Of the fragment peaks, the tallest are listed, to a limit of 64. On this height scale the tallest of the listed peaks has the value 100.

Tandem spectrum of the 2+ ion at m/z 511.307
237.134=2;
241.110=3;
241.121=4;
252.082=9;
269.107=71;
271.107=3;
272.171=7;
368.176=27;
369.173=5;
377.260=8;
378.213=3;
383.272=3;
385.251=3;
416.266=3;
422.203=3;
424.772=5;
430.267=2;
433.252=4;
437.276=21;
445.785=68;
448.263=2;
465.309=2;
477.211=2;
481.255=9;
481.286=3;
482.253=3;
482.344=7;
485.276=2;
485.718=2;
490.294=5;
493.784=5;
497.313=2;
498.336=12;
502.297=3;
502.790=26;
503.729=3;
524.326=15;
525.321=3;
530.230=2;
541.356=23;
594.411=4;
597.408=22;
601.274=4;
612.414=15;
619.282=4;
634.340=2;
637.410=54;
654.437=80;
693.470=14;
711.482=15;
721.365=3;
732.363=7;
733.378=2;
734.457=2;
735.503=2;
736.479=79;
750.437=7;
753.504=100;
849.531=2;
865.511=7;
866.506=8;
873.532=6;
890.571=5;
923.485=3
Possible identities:
* MHVIIRPR - 99%
Elemental formula: C45H80N16O9S | Calculated monoisotopic mass: 1020.6015 Da | Neutral mass: 1020.599 Da
Ions assigned:
- HV internal, 237.134
- a2, 241.110
- b2, 269.107
- y2, 272.171
- b3, 368.176
- y6^2, 377.260
- y7-NH3^2, 437.276
- y7^2, 445.785
- b4, 481.255
- VIIR internal, 482.344
- parent-H2O^2, 502.297
- parent-NH3^2, 502.790
- y4-NH3, 524.326
- y4, 541.356
- y5-NH3, 637.410
- y5, 654.437
- y6-NH3, 736.479
- b6, 750.437
- y6, 753.504
- y7-NH3, 873.532
- y7, 890.571

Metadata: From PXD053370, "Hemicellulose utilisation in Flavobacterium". The sample derives from Flavobacterium sp. F52. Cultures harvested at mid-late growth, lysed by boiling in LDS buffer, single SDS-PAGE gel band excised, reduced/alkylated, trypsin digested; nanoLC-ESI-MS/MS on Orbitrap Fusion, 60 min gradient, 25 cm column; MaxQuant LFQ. Conditions of this sample: strain: DSM2064 (UW101); material: whole cells; medium: minimal A medium with xyloglucan. Digestion enzyme: trypsin. MS/MS acquired on Orbitrap Fusion.